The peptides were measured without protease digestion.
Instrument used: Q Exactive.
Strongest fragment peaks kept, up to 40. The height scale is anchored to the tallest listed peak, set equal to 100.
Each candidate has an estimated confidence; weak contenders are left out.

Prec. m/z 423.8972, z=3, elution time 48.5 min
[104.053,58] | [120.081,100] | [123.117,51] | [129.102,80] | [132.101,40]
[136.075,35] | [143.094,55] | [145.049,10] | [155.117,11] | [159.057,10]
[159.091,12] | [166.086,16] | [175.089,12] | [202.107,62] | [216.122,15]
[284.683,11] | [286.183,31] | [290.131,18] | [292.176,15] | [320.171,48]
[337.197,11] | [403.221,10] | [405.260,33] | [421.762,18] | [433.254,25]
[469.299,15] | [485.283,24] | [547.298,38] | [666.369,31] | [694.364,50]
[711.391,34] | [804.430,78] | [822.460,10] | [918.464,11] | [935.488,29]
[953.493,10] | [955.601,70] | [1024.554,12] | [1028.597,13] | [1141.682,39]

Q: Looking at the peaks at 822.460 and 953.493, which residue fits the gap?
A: The gap comes to 131.033. The residue that fits is methionine (M), residue mass 131.040.

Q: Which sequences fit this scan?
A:
1. RYINFKMANL - 0.99

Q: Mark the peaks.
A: 104.053 imm M | 120.081 imm F | 132.101 y1 | 136.075 imm Y | 292.176 a2 | 320.171 b2 | 403.221 b6-NH3^2 | 405.260 a3 | 433.254 b3 | 547.298 b4 | 666.369 a5 | 694.364 b5 | 822.460 b6 | 935.488 b7-H2O | 953.493 b7